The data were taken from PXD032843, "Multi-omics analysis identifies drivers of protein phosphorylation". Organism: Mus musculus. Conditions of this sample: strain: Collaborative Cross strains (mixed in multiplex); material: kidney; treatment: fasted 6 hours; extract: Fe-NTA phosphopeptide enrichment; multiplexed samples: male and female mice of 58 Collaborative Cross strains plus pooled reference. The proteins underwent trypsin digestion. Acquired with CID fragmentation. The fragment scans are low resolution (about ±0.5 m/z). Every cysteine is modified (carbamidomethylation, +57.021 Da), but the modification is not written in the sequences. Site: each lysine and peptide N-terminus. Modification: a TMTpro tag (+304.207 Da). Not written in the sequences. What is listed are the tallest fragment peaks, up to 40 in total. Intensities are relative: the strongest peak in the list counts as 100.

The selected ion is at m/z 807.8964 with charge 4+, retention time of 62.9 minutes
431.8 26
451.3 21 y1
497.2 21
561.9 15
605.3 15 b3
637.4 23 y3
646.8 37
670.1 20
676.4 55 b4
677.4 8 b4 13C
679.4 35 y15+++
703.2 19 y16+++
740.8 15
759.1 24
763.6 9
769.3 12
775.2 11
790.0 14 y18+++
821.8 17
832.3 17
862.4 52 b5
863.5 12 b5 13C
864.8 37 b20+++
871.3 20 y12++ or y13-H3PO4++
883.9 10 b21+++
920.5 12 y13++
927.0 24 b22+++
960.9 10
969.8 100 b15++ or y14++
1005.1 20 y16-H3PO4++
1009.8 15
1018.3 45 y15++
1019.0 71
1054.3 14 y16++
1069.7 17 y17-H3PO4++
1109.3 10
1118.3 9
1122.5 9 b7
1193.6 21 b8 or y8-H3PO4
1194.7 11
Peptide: TAQAWMEAPVVVHRGS[+79.9663]DENEGEK
Match probability: 0.99
PTMs: phosphorylation on S16; Formula: C123[13C]14H217N34[15N]4O47PS; Theoretical neutral mass: 3227.5568 Da; Matched intensity: 62%; Bonds covered: 9 of 22; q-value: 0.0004; Species: Mus musculus; Precursor neutral mass: 3227.556 Da; Order not shown by the fragments: T1-Q3, M6-E7, P9-V10, V11-E20